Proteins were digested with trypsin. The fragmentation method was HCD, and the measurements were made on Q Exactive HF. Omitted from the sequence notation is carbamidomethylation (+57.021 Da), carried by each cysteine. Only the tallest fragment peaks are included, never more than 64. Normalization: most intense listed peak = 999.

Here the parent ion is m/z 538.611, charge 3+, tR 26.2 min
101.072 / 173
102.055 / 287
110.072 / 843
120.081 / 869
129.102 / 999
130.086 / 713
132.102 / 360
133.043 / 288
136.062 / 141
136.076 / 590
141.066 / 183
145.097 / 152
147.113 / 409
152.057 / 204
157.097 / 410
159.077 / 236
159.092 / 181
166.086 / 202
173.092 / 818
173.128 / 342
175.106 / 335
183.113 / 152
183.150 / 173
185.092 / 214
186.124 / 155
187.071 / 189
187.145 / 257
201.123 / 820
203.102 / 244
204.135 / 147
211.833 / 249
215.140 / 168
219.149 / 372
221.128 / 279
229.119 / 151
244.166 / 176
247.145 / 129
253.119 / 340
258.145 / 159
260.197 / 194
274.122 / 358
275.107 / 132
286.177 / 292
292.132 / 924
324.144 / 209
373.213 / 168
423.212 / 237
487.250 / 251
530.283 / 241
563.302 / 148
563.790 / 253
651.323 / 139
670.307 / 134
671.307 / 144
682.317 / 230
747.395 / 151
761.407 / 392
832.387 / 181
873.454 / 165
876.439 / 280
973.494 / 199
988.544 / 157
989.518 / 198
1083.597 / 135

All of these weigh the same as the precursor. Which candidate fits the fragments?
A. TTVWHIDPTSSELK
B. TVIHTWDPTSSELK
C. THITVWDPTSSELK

A. b and y ions with a match: 8 for A, 6 for B and 5 for C.

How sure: 99%
Identified fragments: imm(E) 102.055, imm(H) 110.072, y1-H2O 129.102, y1-NH3 130.086, y1 147.113, imm(W) 159.092, a2 175.106, b2-H2O 185.092, b2 203.102, y2 260.197, int VWH 423.212, y5 563.302, y10++ 563.790, y7 761.407, y8 876.439, y9 989.518